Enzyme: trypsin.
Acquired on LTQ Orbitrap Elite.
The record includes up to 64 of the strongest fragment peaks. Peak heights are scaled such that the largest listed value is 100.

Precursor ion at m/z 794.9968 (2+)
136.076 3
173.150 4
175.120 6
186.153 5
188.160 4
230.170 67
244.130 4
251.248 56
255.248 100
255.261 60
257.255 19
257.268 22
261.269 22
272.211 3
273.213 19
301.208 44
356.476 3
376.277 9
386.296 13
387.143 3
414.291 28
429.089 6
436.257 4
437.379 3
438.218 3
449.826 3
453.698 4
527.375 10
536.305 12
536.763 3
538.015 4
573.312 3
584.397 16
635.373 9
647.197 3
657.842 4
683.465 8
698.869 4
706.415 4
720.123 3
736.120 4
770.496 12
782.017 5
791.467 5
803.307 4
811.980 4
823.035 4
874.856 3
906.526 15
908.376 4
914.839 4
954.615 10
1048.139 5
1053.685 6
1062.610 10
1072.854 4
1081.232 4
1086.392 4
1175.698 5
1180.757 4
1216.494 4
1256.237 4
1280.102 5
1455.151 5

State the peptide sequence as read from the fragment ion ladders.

The precursor ion at m/z 794.9968 carries charge 2+, so its neutral mass is 1587.979 Da.

Beginning at water plus a proton (19.018), read the y ions from the C-terminus:
y1 376.277: +357.259 = K(+229.16)
y2 536.305: +160.028 = C(+57.02)
y3 635.373: +99.068 = V
y4 706.415: +71.042 = A
y6 906.526: +200.111 = perhaps L/I + S, or T + V (order unknown)
y ion 1062.610: +156.084 = perhaps R, or G + V (order unknown)
y ion 1175.698: +113.088 = L/I
Last y ion to whole peptide (MH+): 413.29 = perhaps A + L/I, after taking off the terminal +229.16 (order unknown)

b fragments, read from the N-terminus, starting with one proton (1.007):
b1 301.208: +300.201 = A with the terminal +229.16
b2 414.291: +113.083 = L/I
b3 527.375: +113.084 = L/I
b4 584.397: +57.022 = G
b5 683.465: +99.068 = V
b6 770.496: +87.031 = S
b8 954.615: +184.119 = perhaps A + L/I (order unknown)
b9 1053.685: +99.070 = V
Remaining mass between the last b ion and MH+ - H2O: 517.29 = perhaps C(+57.02) + K(+229.16) (order unknown)

The complement of y 706.415 lies 113.08 from b 770.496: L/I

(+229.16)-AILGVSLAVC(+57.02)K(+229.16), calculated mass 1587.979 Da, is the peptide that was matched. Note that the steps do not separate L from I.

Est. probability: 99%
Explained peaks: 230.170 whole tag; 244.130 int GVS; 273.213 a1; 301.208 b1; 376.277 y1; 386.296 a2; 414.291 b2; 527.375 b3; 536.305 y2; 584.397 b4; 635.373 y3; 683.465 b5; 706.415 y4; 770.496 b6; 906.526 y6; 954.615 b8; 1053.685 b9; 1062.610 y8; 1175.698 y9